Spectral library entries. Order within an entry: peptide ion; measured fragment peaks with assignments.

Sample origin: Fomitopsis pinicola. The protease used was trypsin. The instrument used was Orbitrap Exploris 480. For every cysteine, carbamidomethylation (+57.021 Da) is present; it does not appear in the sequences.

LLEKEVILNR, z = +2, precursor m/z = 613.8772
129.102	38	?
132.734	10	?
154.623	8	?
173.128	19	?
184.045	8	?
187.144	26	?
189.281	8	?
199.180	51	a2
215.140	10	?
225.846	9	?
226.532	53	?
226.564	100	?
227.175	14	b2
240.134	23	?
258.144	10	?
357.067	9	?
436.272	11	y7²⁺
500.280	12	?
515.330	21	y4
557.333	16	y9²⁺
743.440	55	y6
771.365	31	?
871.534	28	y7
1000.590	44	y8
1011.481	17	?
How sure: confident, 99%

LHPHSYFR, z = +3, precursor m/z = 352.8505
120.081	20	imm(F)
129.102	43	?
130.067	13	?
130.156	14	?
134.555	15	?
142.338	14	?
166.060	81	?
174.996	24	?
175.119	55	y1
178.134	27	?
207.124	26	internal-HP-CO
223.155	40	a2
223.700	13	?
226.539	100	?
226.569	36	?
234.122	29	?
234.932	15	?
235.120	76	internal-HP
246.126	17	?
251.150	40	b2
273.859	15	?
273.906	17	?
276.966	22	?
315.156	21	y7³⁺
322.188	26	y2
326.869	16	?
344.179	17	?
344.798	14	?
346.170	19	y5-H2O²⁺
355.172	72	y5²⁺
360.666	15	?
394.695	16	y6-H2O²⁺
395.203	14	?
403.703	22	y6²⁺
432.257	16	?
463.233	18	y7-H2O²⁺
463.723	22	y7-NH3²⁺
471.269	25	?
485.251	17	y3
572.281	86	y4
608.812	12	?
709.341	23	y5
806.389	22	y6
How sure: confident, 99%